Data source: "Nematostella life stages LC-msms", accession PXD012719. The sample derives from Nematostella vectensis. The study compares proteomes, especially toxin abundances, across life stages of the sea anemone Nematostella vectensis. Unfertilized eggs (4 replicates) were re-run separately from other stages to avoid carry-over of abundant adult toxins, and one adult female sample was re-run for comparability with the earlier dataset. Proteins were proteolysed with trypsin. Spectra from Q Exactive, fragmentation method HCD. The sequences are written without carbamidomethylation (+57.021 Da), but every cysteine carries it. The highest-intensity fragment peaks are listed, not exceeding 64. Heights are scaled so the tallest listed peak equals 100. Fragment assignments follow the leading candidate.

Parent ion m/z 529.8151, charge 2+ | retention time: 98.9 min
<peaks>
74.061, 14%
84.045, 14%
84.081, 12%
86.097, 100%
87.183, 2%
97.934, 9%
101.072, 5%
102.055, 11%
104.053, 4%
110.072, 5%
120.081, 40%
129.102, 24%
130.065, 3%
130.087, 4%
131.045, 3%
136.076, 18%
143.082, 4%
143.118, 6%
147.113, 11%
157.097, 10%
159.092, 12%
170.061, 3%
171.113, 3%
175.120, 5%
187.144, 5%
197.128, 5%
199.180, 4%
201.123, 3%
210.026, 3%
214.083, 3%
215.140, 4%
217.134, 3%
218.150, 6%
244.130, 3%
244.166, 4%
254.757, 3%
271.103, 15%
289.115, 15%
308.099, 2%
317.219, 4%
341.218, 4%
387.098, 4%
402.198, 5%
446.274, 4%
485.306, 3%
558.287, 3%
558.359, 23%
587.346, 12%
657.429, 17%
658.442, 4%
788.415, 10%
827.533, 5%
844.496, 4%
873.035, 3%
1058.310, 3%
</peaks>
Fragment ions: imm(T) (74.061), imm(K-NH3) (84.081), imm(L/I) (86.097), y1-H2O (129.102), y1-NH3 (130.087), b1 (131.045), internal GL-CO (143.118), y1 (147.113), internal VG (157.097), internal GL (171.113), y2-NH3 (201.123), b2-H2O (214.083), y2 (218.150), b3-H2O (271.103), b3 (289.115), y3 (317.219), internal VGLA (341.218), b4 (402.198), b6 (558.287), y6 (558.359), y7 (657.429), y9 (827.533)
Peptide call: [+43.0058]-STGLVGLAVAK
Reliability: 0.90
Close rivals: none close
Modified residues: carbamylation on the N-terminus
Elemental formula: C46H83N13O15
Calculated mass: 1057.6132 Da
Cleavages seen: 9 of 10
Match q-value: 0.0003
Protein match: NADH dehydrogenase [ubiquinone] 1 alpha subcomplex subunit 5 (NEMVEDRAFT_v1g210064, A7SCA4)
Position in protein: 8-18
Neutral mass: 1057.616 Da
Residues whose order the peaks leave open: L7-A8